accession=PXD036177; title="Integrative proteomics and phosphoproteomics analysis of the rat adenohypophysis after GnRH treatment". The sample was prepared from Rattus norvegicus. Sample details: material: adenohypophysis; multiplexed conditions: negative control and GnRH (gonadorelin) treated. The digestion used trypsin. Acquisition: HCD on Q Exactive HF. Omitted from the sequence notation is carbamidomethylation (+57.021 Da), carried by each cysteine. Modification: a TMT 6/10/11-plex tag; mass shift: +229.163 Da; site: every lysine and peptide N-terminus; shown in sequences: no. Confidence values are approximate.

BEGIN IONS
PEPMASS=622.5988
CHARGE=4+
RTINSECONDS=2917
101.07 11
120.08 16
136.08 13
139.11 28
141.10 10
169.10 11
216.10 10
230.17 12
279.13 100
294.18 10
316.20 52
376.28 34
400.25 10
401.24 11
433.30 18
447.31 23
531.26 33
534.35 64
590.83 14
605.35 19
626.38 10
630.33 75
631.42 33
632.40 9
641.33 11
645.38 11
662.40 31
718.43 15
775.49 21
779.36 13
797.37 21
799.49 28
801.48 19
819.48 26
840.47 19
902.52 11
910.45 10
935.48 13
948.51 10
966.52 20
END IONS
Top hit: GEDVPLTEQTVSQVLQSAK
Posterior probability: 0.99
Modified residues: only the fixed ones | Chemical formula: C102[13C]8H185N25[15N]2O37 | Theoretical neutral mass: 2486.3634 Da | Precursor mass error: +1.1 ppm | Share of listed intensity explained: 37% | Source protein: Coatomer subunit zeta (Copz1, A6KD05) | Species: Rattus norvegicus | Precursor neutral mass: 2486.366 Da | Order not shown by the fragments: G1-D3, P5-L6, T7-Q9, T10-V14
Peak identities:
- 630.33: b4+
- 534.35: y3+
- 376.28: y1+
- 531.26: b3+
- 662.40: y4+
- 447.31: y2+
- 775.49: y5+
- 840.47: b6+
- 230.17: cleaved tag
- 101.07: Q immonium
- 645.38: y10++